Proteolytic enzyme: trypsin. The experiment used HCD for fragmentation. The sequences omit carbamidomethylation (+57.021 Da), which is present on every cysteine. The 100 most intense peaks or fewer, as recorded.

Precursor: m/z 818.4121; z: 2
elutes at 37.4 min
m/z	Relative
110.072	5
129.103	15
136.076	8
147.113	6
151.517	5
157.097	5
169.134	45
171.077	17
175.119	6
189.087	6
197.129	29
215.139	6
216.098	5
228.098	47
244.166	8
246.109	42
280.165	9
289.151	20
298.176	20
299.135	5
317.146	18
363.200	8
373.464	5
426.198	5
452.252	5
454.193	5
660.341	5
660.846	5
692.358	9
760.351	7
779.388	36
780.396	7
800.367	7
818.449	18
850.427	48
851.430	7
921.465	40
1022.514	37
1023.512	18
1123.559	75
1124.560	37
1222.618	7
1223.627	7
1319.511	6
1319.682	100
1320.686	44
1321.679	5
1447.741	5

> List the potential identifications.
TSGAPVTTAASSLETSR
How sure: very high

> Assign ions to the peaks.
internal PV-CO at 169.134, b2-H2O at 171.077, y1 at 175.119, b2 at 189.087, internal PV at 197.129, internal SGA at 216.098, b3-H2O at 228.098, b3 at 246.109, internal PVT-H2O at 280.165, a4 at 289.151, internal PVT at 298.176, b4-H2O at 299.135, b4 at 317.146, y3 at 363.200, y13++ at 660.341, y13++ M+1 at 660.846, y6 at 692.358, y7 at 779.388, y7 M+1 at 780.396, y8 at 850.427, y8 M+1 at 851.430, y9 at 921.465, y10 at 1022.514, y10 M+1 at 1023.512, y11 at 1123.559, y11 M+1 at 1124.560, y12 at 1222.618, y12 M+1 at 1223.627, y13 at 1319.682, y13 M+1 at 1320.686, y13 M+2 at 1321.679, y15 at 1447.741